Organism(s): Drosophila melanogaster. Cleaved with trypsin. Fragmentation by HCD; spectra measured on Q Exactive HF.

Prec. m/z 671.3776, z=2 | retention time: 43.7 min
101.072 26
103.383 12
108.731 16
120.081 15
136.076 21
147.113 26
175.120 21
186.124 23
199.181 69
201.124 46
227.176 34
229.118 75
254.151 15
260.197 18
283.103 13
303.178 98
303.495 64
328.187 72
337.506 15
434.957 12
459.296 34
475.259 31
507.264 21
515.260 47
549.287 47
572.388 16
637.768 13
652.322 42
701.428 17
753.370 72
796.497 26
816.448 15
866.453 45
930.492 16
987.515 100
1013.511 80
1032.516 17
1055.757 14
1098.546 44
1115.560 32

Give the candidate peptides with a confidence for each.
LLQGNDEIAQLK (90%)

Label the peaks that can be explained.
{"y1": 147.113, "y2": 260.197, "y4": 459.296, "y6": 701.428, "y7": 816.448, "y8": 930.492, "y9": 987.515, "y10": 1115.560, "b2": 227.176, "y10-NH3": 1098.546, "y10-H2O^2": 549.287, "a2": 199.181, "immonium Q": 101.072}
Probably co-isolated: DLVFITHPDQR (2+, m/z 670.85): y1 175.120, b2 229.118, y2 303.178, b3 328.187, b4 475.259, y4 515.260, y5 652.322, y6 753.370, y7 866.453